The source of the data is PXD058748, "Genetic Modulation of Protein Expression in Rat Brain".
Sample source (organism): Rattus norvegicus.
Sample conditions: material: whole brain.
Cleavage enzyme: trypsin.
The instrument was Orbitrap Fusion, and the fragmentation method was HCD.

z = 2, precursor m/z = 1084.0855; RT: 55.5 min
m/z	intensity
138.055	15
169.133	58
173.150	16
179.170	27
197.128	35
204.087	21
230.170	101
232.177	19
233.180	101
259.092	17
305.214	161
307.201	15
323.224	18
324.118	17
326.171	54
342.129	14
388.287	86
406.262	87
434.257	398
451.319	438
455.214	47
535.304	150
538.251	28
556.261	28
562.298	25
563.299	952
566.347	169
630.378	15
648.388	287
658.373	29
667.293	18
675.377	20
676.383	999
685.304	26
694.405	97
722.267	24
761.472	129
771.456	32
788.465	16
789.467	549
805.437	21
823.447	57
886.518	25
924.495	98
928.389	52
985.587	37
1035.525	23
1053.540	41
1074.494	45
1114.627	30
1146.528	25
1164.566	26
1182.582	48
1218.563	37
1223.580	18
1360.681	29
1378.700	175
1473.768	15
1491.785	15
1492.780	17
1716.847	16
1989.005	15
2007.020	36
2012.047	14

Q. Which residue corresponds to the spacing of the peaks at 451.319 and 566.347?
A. The spacing of 115.028 matches aspartate (D), whose residue mass is 115.027.

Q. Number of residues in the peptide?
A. Number of residues: 13.

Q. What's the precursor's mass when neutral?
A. A neutral mass of 2166.156 Da follows from (m/z − 1.00728) × 2.

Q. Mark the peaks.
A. int(PV-CO) (169.133), int(PV) (197.128), int(EE) (259.092), intact tag (305.214), int(PVE) (326.171), a1 (406.262), b1 (434.257), y1 (451.319), int(PVEE) (455.214), a2 (535.304), int(PVEET) (556.261), b2 (563.299), y2 (566.347), a3 (648.388), b3-H2O (658.373), b3 (676.383), int(PVEETE) (685.304), y3 (694.405), a4 (761.472), b4-H2O (771.456), b4 (789.467), y4-H2O (805.437), y4 (823.447), b5 (886.518), y5 (924.495), b6 (985.587), y6-H2O (1035.525), y6 (1053.540), b7 (1114.627), y7-H2O (1164.566), y7 (1182.582), y9-H2O (1360.681), y9 (1378.700), b10 (1473.768), y10 (1491.785), y10 13C (1492.780), b12 (1716.847)

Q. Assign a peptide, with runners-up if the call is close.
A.
- (tmtpro)-EELLPVEETEQDK(tmtpro) | high, 99%

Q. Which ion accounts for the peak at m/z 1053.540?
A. Peak m/z 1053.540 -> y6: the last 6 residues (ETEQDK), charge 1+.